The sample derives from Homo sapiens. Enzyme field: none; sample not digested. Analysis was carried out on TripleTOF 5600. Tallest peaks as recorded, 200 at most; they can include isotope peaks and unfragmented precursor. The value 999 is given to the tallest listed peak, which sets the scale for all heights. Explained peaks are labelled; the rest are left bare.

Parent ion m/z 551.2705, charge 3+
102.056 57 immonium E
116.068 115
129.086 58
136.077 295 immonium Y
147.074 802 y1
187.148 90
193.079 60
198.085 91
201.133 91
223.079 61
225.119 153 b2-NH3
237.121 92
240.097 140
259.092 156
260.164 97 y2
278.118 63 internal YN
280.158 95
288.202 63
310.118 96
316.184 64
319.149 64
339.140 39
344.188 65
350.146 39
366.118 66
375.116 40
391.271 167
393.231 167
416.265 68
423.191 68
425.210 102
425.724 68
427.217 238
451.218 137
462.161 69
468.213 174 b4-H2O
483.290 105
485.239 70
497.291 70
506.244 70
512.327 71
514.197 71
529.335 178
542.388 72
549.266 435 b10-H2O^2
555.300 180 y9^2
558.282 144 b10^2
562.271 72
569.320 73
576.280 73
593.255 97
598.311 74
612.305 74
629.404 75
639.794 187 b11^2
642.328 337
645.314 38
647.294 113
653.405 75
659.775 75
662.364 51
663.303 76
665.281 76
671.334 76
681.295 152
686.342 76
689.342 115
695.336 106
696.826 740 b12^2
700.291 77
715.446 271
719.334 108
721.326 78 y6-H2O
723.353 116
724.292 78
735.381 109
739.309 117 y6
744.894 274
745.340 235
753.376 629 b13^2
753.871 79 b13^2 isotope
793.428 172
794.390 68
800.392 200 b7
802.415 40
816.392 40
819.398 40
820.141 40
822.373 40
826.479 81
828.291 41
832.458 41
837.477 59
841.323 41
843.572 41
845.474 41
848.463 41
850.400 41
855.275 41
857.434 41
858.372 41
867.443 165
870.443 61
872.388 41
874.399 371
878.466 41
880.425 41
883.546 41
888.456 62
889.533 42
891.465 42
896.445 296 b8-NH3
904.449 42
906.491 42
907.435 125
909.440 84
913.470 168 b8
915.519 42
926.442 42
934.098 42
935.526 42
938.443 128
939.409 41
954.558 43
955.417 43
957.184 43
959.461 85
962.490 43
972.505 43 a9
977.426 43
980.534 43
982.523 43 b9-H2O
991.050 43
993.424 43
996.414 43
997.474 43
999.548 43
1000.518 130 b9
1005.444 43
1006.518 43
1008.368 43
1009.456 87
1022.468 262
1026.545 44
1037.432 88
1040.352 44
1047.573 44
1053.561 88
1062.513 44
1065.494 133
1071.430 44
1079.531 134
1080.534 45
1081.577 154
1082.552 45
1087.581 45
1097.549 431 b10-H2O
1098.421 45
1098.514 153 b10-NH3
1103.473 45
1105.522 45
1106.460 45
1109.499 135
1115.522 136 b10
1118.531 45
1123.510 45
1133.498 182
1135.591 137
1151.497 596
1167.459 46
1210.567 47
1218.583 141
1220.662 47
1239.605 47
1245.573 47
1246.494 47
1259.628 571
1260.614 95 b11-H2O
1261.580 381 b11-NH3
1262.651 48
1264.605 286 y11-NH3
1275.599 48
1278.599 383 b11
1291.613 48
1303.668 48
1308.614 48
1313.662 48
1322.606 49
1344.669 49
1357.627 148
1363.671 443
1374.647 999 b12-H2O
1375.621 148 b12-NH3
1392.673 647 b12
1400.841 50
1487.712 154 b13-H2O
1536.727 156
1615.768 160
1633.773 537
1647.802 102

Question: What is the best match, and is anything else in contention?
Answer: QLEDGRTLSDYNIQ, confident

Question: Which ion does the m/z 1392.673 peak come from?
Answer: Ion b12 is the peak at m/z 1392.673: the first 12 residues (QLEDGRTLSDYN), charge 1+.

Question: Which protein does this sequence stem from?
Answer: Ubiquitin-ribosomal protein eL40 fusion protein (UBA52, P62987), residues 49 to 62 (shared; other genes: 3).